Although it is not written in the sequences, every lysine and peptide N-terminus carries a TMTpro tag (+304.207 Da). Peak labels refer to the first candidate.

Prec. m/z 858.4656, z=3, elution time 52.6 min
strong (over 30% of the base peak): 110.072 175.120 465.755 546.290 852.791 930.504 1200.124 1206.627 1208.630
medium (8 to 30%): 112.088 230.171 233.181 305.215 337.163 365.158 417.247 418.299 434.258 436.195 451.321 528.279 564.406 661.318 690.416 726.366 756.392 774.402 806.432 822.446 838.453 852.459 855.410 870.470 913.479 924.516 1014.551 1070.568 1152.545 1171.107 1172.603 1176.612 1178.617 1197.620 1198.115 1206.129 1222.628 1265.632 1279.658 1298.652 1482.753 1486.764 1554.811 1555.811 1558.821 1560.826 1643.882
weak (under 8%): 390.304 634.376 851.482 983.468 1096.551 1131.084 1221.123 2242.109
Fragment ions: 112.088 immonium R-NH3, 175.120 y1, 305.215 tag ion, 417.247 y3, 434.258 b1, 465.755 y7(2+), 528.279 y4-H2O, 546.290 y4, 661.318 y5, 726.366 b3, 822.446 b8(2+), 851.482 y11-NH3(2+), 852.459 precursor-H2O(3+), 852.791 precursor-NH3(3+), 855.410 b4, 870.470 b9-NH3(2+), 913.479 y7-NH3, 924.516 y12(2+), 930.504 y7, 983.468 b5, 1014.551 b11(2+), 1070.568 y14(2+), 1096.551 b6, 1643.882 b8
Hits:
* EYEEQIKDLRDELER	near certain
Modified residues: only the fixed ones; Molecular formula: C99[13C]14H183N25[15N]4O38; Calculated mass: 2572.3630 Da; Precursor error: +4.7 ppm; Species: Mus musculus; Precursor neutral mass: 2572.375 Da
Apparently also in the isolation window: ISEMEEELK, charge 2, m/z 858.48; its peaks: 451.321 y1, 564.406 y2, 634.376 b3, 1152.545 b7, 1265.632 b8, 1298.652 y8

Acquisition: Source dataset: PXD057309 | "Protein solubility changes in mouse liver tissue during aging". Organism(s): Mus musculus. Liver fractions run on short gels, in-gel trypsin digestion, TMT 18-plex labelling, pooled, basic pH reverse-phase offline fractionation, nano C18 acidic LC-MS/MS (90 min) in data-dependent HCD mode. The sample: run type: fraction series; material: liver; fraction: 22. Digestion was done with trypsin. Acquired on Orbitrap Exploris 480 with HCD.